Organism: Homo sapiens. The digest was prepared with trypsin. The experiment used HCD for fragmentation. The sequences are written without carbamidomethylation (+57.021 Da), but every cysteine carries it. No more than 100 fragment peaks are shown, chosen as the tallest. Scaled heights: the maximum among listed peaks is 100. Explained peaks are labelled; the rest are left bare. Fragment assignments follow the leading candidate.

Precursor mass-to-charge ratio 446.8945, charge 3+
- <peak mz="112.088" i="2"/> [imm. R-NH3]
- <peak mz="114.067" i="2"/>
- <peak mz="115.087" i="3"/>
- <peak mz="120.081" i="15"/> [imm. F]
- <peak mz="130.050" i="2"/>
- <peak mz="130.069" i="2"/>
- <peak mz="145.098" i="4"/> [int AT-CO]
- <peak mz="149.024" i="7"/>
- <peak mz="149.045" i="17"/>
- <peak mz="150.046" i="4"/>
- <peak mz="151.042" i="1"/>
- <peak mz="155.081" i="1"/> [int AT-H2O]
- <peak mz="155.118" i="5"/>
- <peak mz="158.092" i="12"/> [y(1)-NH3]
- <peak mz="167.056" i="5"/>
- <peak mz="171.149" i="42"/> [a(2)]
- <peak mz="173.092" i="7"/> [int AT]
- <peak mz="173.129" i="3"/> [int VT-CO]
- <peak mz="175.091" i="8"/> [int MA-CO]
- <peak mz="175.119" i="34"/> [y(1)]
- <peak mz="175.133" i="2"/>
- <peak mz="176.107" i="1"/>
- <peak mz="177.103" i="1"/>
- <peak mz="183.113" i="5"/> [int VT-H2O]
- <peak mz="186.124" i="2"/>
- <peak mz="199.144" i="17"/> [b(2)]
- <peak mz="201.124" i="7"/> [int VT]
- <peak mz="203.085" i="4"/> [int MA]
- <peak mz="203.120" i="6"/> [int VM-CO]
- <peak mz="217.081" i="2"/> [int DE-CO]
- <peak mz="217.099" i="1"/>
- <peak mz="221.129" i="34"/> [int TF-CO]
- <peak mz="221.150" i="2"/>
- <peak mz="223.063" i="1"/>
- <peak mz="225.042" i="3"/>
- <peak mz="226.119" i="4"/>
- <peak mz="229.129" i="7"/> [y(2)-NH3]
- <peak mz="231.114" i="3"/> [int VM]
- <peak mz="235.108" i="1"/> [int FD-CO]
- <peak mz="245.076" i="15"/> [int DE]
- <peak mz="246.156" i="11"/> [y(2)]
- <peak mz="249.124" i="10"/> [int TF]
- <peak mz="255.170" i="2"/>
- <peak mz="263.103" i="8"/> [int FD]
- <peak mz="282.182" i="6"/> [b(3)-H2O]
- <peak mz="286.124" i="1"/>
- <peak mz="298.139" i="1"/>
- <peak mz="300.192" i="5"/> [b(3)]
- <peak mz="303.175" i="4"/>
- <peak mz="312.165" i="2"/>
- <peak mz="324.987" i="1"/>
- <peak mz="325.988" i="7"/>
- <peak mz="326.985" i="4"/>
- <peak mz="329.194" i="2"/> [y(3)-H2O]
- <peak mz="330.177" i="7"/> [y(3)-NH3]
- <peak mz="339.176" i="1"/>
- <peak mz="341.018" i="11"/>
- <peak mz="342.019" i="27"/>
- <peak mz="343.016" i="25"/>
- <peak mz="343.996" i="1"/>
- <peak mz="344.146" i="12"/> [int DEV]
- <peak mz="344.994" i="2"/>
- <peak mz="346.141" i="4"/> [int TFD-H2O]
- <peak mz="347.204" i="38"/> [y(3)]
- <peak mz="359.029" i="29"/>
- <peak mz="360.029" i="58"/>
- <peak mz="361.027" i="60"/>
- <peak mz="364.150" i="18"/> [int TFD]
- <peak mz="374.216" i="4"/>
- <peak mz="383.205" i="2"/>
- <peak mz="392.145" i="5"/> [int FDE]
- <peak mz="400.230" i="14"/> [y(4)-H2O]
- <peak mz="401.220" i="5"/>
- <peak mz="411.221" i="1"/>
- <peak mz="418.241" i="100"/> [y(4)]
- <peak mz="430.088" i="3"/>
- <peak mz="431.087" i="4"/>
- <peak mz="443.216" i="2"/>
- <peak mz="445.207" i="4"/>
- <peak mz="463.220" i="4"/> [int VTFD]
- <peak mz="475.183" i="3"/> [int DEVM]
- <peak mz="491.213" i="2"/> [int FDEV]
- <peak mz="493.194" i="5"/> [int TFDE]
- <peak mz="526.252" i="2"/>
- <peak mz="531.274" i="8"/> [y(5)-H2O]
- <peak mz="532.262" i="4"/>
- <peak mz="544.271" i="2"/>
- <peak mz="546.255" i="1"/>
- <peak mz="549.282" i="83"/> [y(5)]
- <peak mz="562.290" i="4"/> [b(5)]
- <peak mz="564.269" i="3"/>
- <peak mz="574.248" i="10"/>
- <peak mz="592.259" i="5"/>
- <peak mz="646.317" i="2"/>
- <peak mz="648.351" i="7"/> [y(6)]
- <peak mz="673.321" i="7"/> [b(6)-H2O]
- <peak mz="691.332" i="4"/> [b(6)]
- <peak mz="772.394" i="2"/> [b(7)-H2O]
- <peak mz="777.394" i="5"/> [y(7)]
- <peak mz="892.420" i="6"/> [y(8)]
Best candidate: VVTFDEVMATAR - 99%
Modifications: none | Formula: C58H95N15O19S | Monoisotopic mass: 1337.6649 Da | Mass error: -2.4 ppm | Explained intensity: 63% | Cleavages seen: 10 of 11 | Organism: Homo sapiens | Residues whose order the peaks leave open: none